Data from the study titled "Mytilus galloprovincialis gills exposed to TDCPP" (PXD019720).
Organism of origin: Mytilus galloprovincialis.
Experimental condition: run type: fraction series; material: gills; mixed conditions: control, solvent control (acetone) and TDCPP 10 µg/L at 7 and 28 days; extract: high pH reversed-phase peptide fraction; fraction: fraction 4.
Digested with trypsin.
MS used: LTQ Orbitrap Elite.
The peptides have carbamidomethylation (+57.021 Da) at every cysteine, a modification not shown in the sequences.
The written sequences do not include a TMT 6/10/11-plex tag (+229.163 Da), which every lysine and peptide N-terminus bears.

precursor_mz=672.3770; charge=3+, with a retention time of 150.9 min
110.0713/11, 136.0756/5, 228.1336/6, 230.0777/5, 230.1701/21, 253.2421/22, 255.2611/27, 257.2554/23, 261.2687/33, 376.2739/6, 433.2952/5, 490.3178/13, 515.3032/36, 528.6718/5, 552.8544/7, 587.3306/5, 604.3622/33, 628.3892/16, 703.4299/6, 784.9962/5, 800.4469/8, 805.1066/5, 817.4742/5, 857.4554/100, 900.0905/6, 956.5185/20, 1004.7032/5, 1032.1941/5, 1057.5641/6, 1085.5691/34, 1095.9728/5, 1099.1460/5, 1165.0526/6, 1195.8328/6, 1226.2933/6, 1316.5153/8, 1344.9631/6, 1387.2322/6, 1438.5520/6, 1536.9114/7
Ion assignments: 228.1336 internal IN, 230.0777 internal ND, 230.1701 intact tag, 376.2739 y1, 433.2952 y2, 490.3178 y3, 515.3032 b3, 587.3306 y4-NH3, 604.3622 y4, 628.3892 b4, 703.4299 y5, 800.4469 y6-NH3, 817.4742 y6, 857.4554 b6, 956.5185 b7, 1085.5691 b8
Suggested sequence: GIDINDVEINVNGGK
Posterior probability: 0.99
Monoisotopic mass: 2014.1101 Da | Precursor mass error: -0.4 ppm | Bonds covered: 11 of 14 | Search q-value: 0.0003 | Species: Mytilus galloprovincialis | Precursor neutral mass: 2014.109 Da | Order taken from the database: G1-D3, N5-D6